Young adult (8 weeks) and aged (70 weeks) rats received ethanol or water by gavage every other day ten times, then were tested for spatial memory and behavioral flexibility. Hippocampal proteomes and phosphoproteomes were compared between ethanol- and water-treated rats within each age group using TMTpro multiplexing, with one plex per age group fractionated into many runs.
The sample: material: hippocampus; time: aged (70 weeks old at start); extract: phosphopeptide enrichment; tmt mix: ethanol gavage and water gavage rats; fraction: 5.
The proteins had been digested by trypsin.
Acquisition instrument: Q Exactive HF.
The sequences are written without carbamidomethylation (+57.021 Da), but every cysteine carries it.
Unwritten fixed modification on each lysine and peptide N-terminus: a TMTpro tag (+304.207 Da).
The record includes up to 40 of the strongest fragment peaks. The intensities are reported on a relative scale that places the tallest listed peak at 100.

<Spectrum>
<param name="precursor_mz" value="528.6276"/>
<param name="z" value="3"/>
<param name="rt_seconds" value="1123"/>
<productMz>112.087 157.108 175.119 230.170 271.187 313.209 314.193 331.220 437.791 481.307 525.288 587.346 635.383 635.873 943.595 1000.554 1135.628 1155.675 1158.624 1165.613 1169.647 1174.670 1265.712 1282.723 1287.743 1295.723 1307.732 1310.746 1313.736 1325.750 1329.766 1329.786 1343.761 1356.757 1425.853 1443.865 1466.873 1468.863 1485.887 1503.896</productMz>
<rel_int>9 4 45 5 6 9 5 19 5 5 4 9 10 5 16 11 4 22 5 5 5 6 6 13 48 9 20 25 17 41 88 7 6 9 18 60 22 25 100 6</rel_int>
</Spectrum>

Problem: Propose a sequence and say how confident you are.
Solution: KHS(ph)PDRR, 99%

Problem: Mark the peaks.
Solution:
y_1	175.12
b_5-H3PO4	1155.68
y_2	331.22
b_3-H3PO4	943.60
immonium R-NH3	112.09
y_2-H2O	313.21
b_2^2+	437.79
y_2-NH3	314.19
y_1-H2O	157.11
y_4-H2O	525.29

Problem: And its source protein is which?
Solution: G-patch domain and KOW motifs-containing protein (Gpkow, G3V8Z3), residues 345 to 351.

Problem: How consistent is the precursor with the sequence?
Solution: The error is +1.2 ppm relative to the theoretical m/z of 528.6269.